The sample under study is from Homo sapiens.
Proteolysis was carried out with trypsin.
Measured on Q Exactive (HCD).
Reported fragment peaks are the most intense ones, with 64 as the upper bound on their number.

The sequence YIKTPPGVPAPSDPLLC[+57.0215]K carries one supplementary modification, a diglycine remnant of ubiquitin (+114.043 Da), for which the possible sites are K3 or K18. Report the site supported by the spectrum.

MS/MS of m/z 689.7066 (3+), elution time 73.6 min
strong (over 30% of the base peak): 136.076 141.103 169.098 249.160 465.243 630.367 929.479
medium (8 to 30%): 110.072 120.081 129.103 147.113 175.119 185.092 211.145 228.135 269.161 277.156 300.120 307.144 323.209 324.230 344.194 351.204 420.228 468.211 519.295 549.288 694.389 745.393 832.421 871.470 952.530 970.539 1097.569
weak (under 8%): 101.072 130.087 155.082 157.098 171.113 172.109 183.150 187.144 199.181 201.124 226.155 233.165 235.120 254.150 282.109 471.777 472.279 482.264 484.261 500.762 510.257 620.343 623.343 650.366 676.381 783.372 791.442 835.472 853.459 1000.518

Localization to K3 is in line with y8^2+ at 465.243, y5 at 630.367 and y8 at 929.479; localization to K18 is not. It is on K3, making the peptide YIK[+114.0429]TPPGVPAPSDPLLC[+57.0215]K.

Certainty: 0.99
Assigned peaks:
* 147.11 = y1
* 307.14 = y2
* 420.23 = y3
* 630.37 = y5
* 745.39 = y6
* 832.42 = y7
* 929.48 = y8
* 465.24 = y8^2+
* 1000.52 = y9
* 500.76 = y9^2+
* 1097.57 = y10
* 549.29 = y10^2+
* 952.53 = y17^2+
* 277.16 = b2
* 519.30 = b3
* 620.34 = b4
* 871.47 = b7
* 970.54 = b8
* 129.10 = y1-H2O
* 130.09 = y1-NH3
* 853.46 = b7-H2O
* 249.16 = a2
* 141.10 = internal-PA-CO
* 155.08 = internal-PG
* 157.10 = internal-GV
* 169.10 = internal-PA
* 183.15 = internal-PL-CO
* 185.09 = internal-PS
* 211.15 = internal-PL
* 254.15 = internal-PGV
* 282.11 = internal-PSD-H2O
* 300.12 = internal-PSD
* 324.23 = internal-PLL
* 344.19 = internal-K[+114.0429]T
* 351.20 = internal-PPGV
* 468.21 = internal-PAPSD
* 484.26 = internal-PLLC[+57.0215]
* 510.26 = internal-PSDPL
* 623.34 = internal-PSDPLL
* 136.08 = imm(Y)